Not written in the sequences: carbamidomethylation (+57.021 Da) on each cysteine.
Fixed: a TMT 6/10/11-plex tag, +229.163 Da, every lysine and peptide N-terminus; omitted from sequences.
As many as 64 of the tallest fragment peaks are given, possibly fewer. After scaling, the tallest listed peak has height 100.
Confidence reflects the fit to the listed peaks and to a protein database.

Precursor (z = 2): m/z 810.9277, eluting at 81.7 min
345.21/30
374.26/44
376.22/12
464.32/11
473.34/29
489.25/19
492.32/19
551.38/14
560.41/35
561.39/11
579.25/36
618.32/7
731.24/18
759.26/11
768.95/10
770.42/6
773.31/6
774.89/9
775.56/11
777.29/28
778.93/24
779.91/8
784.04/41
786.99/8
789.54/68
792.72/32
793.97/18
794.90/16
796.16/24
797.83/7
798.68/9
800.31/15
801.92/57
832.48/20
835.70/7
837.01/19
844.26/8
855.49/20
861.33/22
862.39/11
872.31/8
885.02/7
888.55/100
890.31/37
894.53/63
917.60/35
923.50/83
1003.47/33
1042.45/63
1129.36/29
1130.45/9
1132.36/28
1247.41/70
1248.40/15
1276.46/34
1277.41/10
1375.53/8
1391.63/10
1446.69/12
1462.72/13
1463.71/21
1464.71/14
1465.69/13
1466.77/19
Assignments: 374.26 [y3 +QAR], 489.25 [y4 +D], 618.32 [y5 +E], 731.24 [y6 +I], 844.26 [y7 +I], 473.34 [y8(2+) +T], 1042.45 [y9 +P], 1129.36 [y10 +S], 1276.46 [y11 +F], 345.21 [b1 +D], 492.32 [b2 +F], 579.25 [b3 +S], 777.29 [b5 +PT], 890.31 [b6 +I], 1003.47 [b7 +I], 1132.36 [b8 +E], 1247.41 [b9 +D], 1375.53 [b10 +Q], 1446.69 [b11 +A], 759.26 [b5-H2O], 872.31 [b6-H2O], 551.38 [a3], 464.32 [a2 or y8-H2O(2+)], 801.92 [precursor-H2O(2+)], 1130.45 [y10+i], 1248.40 [b9+i], 1277.41 [y11+i]
Assignment: DFSPTIIEDQAR
Assignment confidence: 99%
Molecular formula: C68[13C]4H114N17[15N]O24 | Mass error: +3.1 ppm | Explained intensity: 45% | Backbone bonds with an ion: 11 of 11 | Source protein: Terminal uridylyltransferase 7 (TUT7, Q5VYS8) | Protein positions: 1011-1022 | Measured neutral mass: 1619.841 Da

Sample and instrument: The biological source of the sample is Homo sapiens. The protease here was trypsin. The instrument was Orbitrap Fusion, and the fragmentation method was CID. Low-resolution MS/MS; allow 0.5 m/z on fragment masses.